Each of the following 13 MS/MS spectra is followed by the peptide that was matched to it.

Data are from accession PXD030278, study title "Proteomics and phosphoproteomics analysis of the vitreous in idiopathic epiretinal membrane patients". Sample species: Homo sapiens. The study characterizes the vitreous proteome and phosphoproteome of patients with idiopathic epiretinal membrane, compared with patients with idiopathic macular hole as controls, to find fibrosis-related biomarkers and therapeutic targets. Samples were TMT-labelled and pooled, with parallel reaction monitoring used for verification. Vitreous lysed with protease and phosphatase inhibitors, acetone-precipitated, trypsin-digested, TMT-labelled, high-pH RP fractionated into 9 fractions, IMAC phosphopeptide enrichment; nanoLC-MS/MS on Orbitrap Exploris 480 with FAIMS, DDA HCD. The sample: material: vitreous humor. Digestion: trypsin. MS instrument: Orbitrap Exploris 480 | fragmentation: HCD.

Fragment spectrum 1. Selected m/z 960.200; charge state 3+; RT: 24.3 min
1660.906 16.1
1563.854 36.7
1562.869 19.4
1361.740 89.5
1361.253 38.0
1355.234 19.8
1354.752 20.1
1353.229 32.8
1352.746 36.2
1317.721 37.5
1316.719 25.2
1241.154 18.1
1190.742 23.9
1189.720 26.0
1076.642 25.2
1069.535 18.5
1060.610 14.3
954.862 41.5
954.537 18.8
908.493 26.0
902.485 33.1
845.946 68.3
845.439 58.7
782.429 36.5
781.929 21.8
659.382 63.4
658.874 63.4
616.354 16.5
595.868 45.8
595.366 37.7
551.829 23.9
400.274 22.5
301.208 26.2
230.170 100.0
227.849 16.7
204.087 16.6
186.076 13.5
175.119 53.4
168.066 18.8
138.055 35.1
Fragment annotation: 175.119 -> y1; 1076.642 -> y7; 1189.720 -> y8; 595.366 -> y8^2; 1562.869 -> y12; 781.929 -> y12^2; 301.208 -> b1; 400.274 -> b2; 616.354 -> b4; 551.829 -> b6^2; 658.874 -> b8^2; 845.439 -> b12^2; 1352.746 -> b19^2; 954.537 -> prec-NH3^3; 230.170 -> intact tag; 595.868 -> y8^2 M+1; 782.429 -> y12^2 M+1; 845.946 -> b12^2 M+1
Top candidate: [+229.1629]-AVSEK[+229.1629]EVDSGNDIYGNPIK[+229.1629]R
ID confidence: high, 90%

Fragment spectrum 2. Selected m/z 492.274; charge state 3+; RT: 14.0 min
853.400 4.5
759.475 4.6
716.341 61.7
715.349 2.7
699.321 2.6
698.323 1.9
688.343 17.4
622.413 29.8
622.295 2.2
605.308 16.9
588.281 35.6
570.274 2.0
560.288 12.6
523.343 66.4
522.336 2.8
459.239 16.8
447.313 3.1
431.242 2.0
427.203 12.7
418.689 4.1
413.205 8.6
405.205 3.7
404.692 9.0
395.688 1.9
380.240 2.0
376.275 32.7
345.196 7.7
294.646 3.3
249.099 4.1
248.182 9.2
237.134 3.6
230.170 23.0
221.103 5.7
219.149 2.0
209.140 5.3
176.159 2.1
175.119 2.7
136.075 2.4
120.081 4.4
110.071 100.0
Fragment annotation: 376.275 -> y1; 523.343 -> y2; 622.413 -> y3; 759.475 -> y4; 380.240 -> y4^2; 345.196 -> b1; 459.239 -> b2; 588.281 -> b3; 716.341 -> b4; 853.400 -> b5; 427.203 -> b5^2; 570.274 -> b3-H2O; 698.323 -> b4-H2O; 418.689 -> b5-NH3^2; 431.242 -> a2; 560.288 -> a3; 688.343 -> a4; 209.140 -> internal HV-CO; 237.134 -> internal HV; 110.071 -> imm H; 120.081 -> imm F; 230.170 -> intact tag
Top candidate: [+229.1629]-DNEQHVFK[+229.1629]
ID confidence: very high, 99%

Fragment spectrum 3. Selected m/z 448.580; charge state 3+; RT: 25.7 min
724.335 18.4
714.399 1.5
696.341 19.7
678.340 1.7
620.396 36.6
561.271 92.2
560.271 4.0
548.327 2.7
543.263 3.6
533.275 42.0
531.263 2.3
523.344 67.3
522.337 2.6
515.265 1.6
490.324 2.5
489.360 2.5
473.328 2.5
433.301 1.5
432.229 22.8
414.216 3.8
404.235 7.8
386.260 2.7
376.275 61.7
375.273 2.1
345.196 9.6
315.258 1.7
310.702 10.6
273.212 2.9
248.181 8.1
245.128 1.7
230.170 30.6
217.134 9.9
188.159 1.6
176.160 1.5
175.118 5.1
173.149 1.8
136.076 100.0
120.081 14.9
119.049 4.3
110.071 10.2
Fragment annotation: 376.275 -> y1; 523.344 -> y2; 620.396 -> y3; 310.702 -> y3^2; 345.196 -> b1; 432.229 -> b2; 561.271 -> b3; 724.335 -> b4; 414.216 -> b2-H2O; 543.263 -> b3-H2O; 404.235 -> a2; 533.275 -> a3; 696.341 -> a4; 217.134 -> internal PF-CO; 245.128 -> internal PF; 120.081 -> imm F; 136.076 -> imm Y; 230.170 -> intact tag
Top candidate: [+229.1629]-DSEYPFK[+229.1629]
ID confidence: very high, 99%

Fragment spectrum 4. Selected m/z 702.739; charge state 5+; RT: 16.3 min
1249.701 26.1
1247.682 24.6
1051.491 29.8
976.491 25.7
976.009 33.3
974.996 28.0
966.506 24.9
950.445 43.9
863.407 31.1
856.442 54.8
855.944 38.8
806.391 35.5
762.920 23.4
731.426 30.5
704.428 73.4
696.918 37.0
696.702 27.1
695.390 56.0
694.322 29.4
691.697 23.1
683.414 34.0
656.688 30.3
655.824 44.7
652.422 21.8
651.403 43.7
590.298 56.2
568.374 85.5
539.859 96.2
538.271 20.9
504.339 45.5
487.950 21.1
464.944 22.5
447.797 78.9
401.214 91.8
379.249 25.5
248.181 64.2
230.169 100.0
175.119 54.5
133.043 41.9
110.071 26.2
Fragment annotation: 175.119 -> y1; 401.214 -> y3; 538.271 -> y4; 806.391 -> y7; 863.407 -> y8; 950.445 -> y9; 1051.491 -> y10; 447.797 -> b4^2; 504.339 -> b5^2; 539.859 -> b6^2; 568.374 -> b7^2; 379.249 -> b7^3; 696.918 -> b9^2; 464.944 -> b9^3; 110.071 -> imm H; 133.043 -> imm C(cam); 230.169 -> intact tag
Top candidate: [+229.1629]-GK[+229.1629]LHLAGPC[+57.0215]C[+57.0215]PSEM[+15.9949]DTTETSGPGNHPER
ID confidence: high, 90%

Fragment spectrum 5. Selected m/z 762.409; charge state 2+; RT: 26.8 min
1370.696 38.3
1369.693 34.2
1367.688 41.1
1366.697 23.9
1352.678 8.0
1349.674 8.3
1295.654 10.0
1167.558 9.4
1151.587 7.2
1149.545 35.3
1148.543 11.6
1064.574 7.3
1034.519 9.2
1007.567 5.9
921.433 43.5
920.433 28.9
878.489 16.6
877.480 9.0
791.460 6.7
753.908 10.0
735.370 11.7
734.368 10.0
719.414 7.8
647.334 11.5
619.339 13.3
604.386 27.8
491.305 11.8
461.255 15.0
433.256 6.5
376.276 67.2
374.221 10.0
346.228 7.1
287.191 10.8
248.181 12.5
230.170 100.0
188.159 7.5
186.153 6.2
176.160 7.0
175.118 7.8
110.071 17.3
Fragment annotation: 376.276 -> y1; 491.305 -> y2; 604.386 -> y3; 719.414 -> y4; 877.480 -> y6; 287.191 -> b1; 374.221 -> b2; 461.255 -> b3; 647.334 -> b4; 734.368 -> b5; 920.433 -> b7; 1148.543 -> b9; 346.228 -> a2; 433.256 -> a3; 619.339 -> a4; 230.170 -> intact tag
Top candidate: [+229.1629]-GSSWSADLDK[+229.1629]
ID confidence: very high, 99%

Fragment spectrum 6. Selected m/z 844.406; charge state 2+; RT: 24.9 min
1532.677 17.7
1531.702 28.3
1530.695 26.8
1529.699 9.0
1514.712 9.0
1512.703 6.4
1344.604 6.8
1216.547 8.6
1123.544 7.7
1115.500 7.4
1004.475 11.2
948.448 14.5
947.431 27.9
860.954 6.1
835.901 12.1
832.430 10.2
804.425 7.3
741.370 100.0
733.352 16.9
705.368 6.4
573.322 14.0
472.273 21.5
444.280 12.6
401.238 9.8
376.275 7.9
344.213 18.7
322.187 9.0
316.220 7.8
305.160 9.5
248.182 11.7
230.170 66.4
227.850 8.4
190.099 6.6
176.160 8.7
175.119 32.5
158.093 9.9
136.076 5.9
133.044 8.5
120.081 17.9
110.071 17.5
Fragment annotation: 175.119 -> y1; 322.187 -> y2; 741.370 -> y6; 1115.500 -> y9; 1216.547 -> y10; 1344.604 -> y12; 344.213 -> b1; 401.238 -> b2; 472.273 -> b3; 573.322 -> b4; 733.352 -> b5; 832.430 -> b6; 1004.475 -> b8; 158.093 -> y1-NH3; 305.160 -> y2-NH3; 316.220 -> a1; 444.280 -> a3; 804.425 -> a6; 835.901 -> prec-NH3^2; 120.081 -> imm F; 133.044 -> imm C(cam); 230.170 -> intact tag
Top candidate: [+229.1629]-NGATC[+57.0215]VDGFNTFR
ID confidence: very high, 99%

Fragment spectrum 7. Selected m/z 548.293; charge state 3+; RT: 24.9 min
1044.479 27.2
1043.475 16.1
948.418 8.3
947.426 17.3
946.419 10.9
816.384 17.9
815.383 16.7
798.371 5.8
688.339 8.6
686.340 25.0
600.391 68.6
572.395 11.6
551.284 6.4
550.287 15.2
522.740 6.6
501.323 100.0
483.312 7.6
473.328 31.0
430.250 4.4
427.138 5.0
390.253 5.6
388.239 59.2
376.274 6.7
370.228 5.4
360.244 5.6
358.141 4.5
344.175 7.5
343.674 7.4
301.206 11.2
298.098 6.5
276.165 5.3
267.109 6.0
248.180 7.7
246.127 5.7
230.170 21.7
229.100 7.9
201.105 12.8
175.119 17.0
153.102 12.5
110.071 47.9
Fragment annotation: 175.119 -> y1; 276.165 -> y2; 686.340 -> y5; 343.674 -> y5^2; 815.383 -> y6; 946.419 -> y7; 1043.475 -> y8; 301.206 -> b1; 388.239 -> b2; 501.323 -> b3; 600.391 -> b4; 370.228 -> b2-H2O; 483.312 -> b3-H2O; 360.244 -> a2; 473.328 -> a3; 572.395 -> a4; 201.105 -> internal PM-CO; 229.100 -> internal PM; 267.109 -> internal EH; 298.098 -> internal HC[+57.0215]; 358.141 -> internal PME; 427.138 -> internal EHC[+57.0215]; 110.071 -> imm H; 230.170 -> intact tag
Top candidate: [+229.1629]-ASLVPMEHC[+57.0215]ITR
ID confidence: very high, 99%

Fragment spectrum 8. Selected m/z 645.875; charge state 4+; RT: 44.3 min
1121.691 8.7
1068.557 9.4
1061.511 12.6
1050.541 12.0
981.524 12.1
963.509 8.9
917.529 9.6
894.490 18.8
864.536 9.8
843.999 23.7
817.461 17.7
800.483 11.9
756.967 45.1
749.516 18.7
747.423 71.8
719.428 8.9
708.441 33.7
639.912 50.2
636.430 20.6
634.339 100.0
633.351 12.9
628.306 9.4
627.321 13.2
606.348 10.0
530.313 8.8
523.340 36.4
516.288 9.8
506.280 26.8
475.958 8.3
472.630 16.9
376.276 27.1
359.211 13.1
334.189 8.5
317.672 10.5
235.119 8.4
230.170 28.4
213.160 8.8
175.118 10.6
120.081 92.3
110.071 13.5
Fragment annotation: 376.276 -> y1; 523.340 -> y2; 636.430 -> y3; 749.516 -> y4; 864.536 -> y5; 639.912 -> y7^2; 708.441 -> y8^2; 472.630 -> y8^3; 756.967 -> y9^2; 800.483 -> y10^2; 843.999 -> y11^2; 917.529 -> y12^2; 359.211 -> b1; 506.280 -> b2; 634.339 -> b3; 747.423 -> b4; 894.490 -> b5; 981.524 -> b6; 1068.557 -> b7; 963.509 -> b6-H2O; 1050.541 -> b7-H2O; 606.348 -> a3; 719.428 -> a4; 235.119 -> internal PH; 530.313 -> internal GK[+229.1629]D; 110.071 -> imm H; 120.081 -> imm F; 230.170 -> intact tag
Top candidate: [+229.1629]-EFQLFSSPHGK[+229.1629]DLLFK[+229.1629]
ID confidence: very high, 99%

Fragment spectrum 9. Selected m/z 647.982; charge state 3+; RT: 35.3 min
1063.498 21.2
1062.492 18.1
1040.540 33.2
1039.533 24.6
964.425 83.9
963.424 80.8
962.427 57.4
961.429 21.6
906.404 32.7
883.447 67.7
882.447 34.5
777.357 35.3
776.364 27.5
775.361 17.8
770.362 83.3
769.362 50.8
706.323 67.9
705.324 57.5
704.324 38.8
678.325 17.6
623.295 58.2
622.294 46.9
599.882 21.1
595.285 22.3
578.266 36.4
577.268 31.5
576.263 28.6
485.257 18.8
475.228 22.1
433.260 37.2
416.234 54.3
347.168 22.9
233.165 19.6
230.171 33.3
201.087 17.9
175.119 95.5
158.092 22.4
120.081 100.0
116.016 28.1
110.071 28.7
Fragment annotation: 175.119 -> y1; 347.168 -> y3; 475.228 -> y4; 622.294 -> y5; 769.362 -> y6; 882.447 -> y7; 416.234 -> b2; 576.263 -> b3; 704.324 -> b4; 775.361 -> b5; 961.429 -> b7; 158.092 -> y1-NH3; 120.081 -> imm F; 230.171 -> intact tag
Top candidate: [+229.1629]-GEC[+57.0215]QAEGVLFFQGDR
ID confidence: very high, 99%

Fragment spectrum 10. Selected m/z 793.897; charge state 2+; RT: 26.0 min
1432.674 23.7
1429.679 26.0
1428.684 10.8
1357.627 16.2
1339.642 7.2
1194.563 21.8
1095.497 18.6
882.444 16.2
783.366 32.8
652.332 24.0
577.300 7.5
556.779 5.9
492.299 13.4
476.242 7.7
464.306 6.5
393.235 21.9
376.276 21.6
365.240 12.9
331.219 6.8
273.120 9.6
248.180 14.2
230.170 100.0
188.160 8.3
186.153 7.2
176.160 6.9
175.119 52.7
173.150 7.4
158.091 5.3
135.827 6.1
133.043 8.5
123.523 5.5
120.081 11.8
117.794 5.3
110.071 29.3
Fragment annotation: 175.119 -> y1; 476.242 -> y4; 577.300 -> y5; 1095.497 -> y9; 1194.563 -> y10; 393.235 -> b1; 492.299 -> b2; 652.332 -> b3; 783.366 -> b4; 882.444 -> b5; 158.091 -> y1-NH3; 273.120 -> y2-NH3; 365.240 -> a1; 464.306 -> a2; 133.043 -> imm C(cam); 230.170 -> intact tag
Top candidate: [+229.1629]-YVC[+57.0215]MVQTSVDR
ID confidence: very high, 99%

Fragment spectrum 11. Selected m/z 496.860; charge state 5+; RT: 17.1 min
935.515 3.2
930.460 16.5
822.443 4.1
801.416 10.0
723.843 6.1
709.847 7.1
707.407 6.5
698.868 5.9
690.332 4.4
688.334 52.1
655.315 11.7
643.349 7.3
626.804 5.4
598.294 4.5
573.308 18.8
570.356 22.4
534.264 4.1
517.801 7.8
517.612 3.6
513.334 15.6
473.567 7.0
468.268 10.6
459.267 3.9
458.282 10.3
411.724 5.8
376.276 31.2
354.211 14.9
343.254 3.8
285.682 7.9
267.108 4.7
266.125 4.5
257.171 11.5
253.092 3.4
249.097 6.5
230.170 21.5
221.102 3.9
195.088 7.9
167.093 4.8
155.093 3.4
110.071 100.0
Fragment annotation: 376.276 -> y1; 513.334 -> y2; 257.171 -> y2^2; 570.356 -> y3; 285.682 -> y3^2; 354.211 -> y4^2; 822.443 -> y5; 411.724 -> y5^2; 468.268 -> y6^2; 517.801 -> y7^2; 643.349 -> y10^2; 517.612 -> y12^3; 343.254 -> b1; 458.282 -> b2; 573.308 -> b3; 688.334 -> b4; 801.416 -> b5; 930.460 -> b6; 534.264 -> b7^2; 598.294 -> b8^2; 626.804 -> b9^2; 655.315 -> b10^2; 723.843 -> b11^2; 698.868 -> y11-NH3^2; 167.093 -> internal GH-CO; 195.088 -> internal GH; 249.097 -> internal EH-H2O; 253.092 -> internal DH; 266.125 -> internal HQ; 267.108 -> internal EH; 110.071 -> imm H; 230.170 -> intact tag
Top candidate: [+229.1629]-LDDDLEHQGGHVLDHGHK[+229.1629]
ID confidence: very high, 99%

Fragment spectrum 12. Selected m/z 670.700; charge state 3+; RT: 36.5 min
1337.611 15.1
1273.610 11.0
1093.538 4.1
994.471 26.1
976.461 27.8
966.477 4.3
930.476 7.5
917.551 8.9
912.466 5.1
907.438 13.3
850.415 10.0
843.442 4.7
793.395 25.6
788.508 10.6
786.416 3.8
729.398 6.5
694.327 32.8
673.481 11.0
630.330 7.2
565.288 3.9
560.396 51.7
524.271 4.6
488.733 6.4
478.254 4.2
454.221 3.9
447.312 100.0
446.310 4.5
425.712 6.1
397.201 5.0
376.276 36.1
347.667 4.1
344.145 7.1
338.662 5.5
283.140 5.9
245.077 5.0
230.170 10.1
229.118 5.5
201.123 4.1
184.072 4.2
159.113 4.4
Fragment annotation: 376.276 -> y1; 447.312 -> y2; 560.396 -> y3; 673.481 -> y4; 788.508 -> y5; 917.551 -> y6; 478.254 -> b2; 565.288 -> b3; 694.327 -> b4; 793.395 -> b5; 850.415 -> b6; 907.438 -> b7; 994.471 -> b8; 1093.538 -> b9; 1337.611 -> b11; 630.330 -> b4-CH4SO; 729.398 -> b5-CH4SO; 786.416 -> b6-CH4SO; 843.442 -> b7-CH4SO; 930.476 -> b8-CH4SO; 976.461 -> b8-H2O; 1273.610 -> b11-CH4SO; 966.477 -> a8; 201.123 -> internal EV-CO; 229.118 -> internal EV; 245.077 -> internal ED; 344.145 -> internal VED; 230.170 -> intact tag
Top candidate: [+229.1629]-TM[+15.9949]SEVGGSVEDLIAK[+229.1629]
ID confidence: very high, 99%

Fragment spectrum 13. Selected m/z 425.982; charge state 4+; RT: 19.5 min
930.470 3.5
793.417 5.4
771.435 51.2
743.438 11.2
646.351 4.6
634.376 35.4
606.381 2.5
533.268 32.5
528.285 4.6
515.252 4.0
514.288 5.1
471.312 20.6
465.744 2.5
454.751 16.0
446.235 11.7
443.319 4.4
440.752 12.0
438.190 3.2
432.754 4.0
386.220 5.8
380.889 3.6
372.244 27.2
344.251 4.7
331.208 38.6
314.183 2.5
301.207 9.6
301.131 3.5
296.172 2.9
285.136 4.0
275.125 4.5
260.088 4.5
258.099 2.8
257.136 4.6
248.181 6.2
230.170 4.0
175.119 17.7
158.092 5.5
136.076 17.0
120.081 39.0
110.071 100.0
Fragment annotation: 175.119 -> y1; 331.208 -> y3; 446.235 -> y4; 533.268 -> y5; 646.351 -> y6; 793.417 -> y7; 930.470 -> y8; 465.744 -> y8^2; 301.207 -> b1; 372.244 -> b2; 471.312 -> b3; 634.376 -> b4; 771.435 -> b5; 386.220 -> b5^2; 454.751 -> b6^2; 528.285 -> b7^2; 158.092 -> y1-NH3; 314.183 -> y3-NH3; 515.252 -> y5-H2O; 344.251 -> a2; 443.319 -> a3; 606.381 -> a4; 743.438 -> a5; 260.088 -> internal SDG; 275.125 -> internal HH; 285.136 -> internal HF; 301.131 -> internal YH; 438.190 -> internal YHH; 110.071 -> imm H; 120.081 -> imm F; 136.076 -> imm Y; 230.170 -> intact tag
Top candidate: [+229.1629]-AAVYHHFISDGVR
ID confidence: very high, 99%